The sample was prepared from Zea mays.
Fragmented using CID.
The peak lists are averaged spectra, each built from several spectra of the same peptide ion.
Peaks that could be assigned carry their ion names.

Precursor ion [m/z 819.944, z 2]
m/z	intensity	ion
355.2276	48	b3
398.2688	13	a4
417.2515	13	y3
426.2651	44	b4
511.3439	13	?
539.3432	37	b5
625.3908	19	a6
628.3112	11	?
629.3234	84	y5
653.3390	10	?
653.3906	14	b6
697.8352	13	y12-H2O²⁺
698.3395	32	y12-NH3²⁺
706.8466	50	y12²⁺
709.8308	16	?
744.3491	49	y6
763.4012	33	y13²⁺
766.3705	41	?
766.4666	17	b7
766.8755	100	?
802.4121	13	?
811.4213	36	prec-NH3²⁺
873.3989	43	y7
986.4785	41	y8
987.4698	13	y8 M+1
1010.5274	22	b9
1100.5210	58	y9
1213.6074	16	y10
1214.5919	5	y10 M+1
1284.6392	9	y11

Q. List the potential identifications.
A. LLQALNIEDPDNKR
Assignment confidence: 99%
Could also be: none

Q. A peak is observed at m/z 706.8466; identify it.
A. Peak m/z 706.8466 -> y12²⁺: the last 12 residues (QALNIEDPDNKR), charge 2+.

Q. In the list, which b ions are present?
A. b3, b4, b5, b6, b7 and b9.

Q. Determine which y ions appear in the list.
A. y3, y5, y6, y7, y8, y9, y10, y11, y12 and y13.